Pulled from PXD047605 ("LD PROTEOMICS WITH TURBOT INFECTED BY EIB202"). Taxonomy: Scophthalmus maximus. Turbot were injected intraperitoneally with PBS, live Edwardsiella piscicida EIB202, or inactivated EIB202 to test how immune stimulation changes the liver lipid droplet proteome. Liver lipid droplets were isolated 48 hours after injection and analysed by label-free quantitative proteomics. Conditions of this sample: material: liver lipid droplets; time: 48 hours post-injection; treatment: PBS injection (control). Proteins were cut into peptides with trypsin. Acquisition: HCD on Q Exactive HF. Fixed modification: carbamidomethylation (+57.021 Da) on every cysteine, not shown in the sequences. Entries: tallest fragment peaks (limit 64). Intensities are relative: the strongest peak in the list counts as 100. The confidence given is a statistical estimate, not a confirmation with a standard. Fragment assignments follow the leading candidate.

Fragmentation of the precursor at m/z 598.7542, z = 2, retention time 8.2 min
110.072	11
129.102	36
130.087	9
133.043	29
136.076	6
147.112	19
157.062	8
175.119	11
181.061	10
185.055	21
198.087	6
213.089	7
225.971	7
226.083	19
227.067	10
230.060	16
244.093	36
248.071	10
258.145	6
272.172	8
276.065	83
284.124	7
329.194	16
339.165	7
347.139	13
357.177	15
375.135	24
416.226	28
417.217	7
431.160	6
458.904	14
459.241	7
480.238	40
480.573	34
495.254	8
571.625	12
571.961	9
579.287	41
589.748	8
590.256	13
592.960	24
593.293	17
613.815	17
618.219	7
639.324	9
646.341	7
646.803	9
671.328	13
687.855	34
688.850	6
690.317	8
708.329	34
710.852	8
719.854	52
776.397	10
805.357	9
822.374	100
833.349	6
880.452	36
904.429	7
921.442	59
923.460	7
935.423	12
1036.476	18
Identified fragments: 822.374 y7; 276.065 b2; 921.442 y8; 579.287 y5; 244.093 NE internal; 708.329 y6; 133.043 a1; 416.226 y4; 375.135 b3; 226.083 NE-H2O internal; 1036.476 y9; 329.194 y3; 347.139 a3; 175.119 y1; 248.071 a2; 589.748 prec-H2O++; 272.172 y2; 690.317 y6-H2O; 618.219 b5; 136.076 immonium Y
Leading candidate: CDVNEYSGPR [almost certain, 99%]
PTMs: only the fixed ones
Formula: C48H73N15O19S
Error: +0.9 ppm
Share of listed intensity explained: 47%
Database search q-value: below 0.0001
Observed mass: 1195.494 Da
Order taken from the database: none